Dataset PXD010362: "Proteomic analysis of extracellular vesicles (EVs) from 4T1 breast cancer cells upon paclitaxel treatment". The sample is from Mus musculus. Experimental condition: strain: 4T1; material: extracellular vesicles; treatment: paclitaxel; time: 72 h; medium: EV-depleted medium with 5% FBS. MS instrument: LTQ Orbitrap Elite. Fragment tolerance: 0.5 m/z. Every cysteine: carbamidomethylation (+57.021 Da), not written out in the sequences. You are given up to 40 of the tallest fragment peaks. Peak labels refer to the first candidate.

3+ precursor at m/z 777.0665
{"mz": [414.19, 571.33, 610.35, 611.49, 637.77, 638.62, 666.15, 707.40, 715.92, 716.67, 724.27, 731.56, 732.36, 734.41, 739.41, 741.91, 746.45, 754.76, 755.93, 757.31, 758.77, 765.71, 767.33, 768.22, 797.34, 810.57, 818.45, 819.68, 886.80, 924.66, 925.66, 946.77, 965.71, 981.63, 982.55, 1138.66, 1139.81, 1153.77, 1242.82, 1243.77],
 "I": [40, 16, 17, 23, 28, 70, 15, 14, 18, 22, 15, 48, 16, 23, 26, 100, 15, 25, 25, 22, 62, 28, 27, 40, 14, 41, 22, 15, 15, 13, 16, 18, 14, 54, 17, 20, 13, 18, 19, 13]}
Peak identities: -
Proposed sequence: not identified
Neutral mass: 2328.178 Da